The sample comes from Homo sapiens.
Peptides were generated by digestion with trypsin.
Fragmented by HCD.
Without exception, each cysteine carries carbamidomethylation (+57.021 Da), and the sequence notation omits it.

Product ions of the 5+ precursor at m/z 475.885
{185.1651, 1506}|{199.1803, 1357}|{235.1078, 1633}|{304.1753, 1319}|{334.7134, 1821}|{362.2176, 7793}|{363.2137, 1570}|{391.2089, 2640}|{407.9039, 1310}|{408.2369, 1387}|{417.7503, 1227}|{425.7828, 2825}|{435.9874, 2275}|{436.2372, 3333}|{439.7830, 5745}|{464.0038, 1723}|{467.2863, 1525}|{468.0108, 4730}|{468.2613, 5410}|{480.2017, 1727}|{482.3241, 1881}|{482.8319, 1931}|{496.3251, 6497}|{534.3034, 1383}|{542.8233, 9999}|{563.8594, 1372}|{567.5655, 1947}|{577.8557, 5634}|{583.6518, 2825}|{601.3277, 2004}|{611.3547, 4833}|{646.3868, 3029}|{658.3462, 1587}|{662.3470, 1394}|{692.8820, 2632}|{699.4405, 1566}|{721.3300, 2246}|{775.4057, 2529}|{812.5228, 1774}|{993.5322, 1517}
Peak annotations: 417.7503 -> y7²⁺; 542.8233 -> y9²⁺; 362.2176 -> y9³⁺; 611.3547 -> y10²⁺; 407.9039 -> y10³⁺; 692.8820 -> y11²⁺; 334.7134 -> b5²⁺; 439.7830 -> b7²⁺; 496.3251 -> b8²⁺; 577.8557 -> b9²⁺; 646.3868 -> b10²⁺; 408.2369 -> y10³⁺ 13C
Peptide candidates:
#1 RRELLPLIYHHLLRAGYVR	good
Formula: C110H179N35O24
Theoretical neutral mass: 2374.3862 Da
Matched intensity: 47%
Source protein: Treacle protein (TCOF1, Q13428)
Position in protein: 7-25
Species: Homo sapiens
Measured neutral mass: 2374.389 Da
Residues the ladder does not order: R1-L5, P6-L7, H11-L12, L13-R19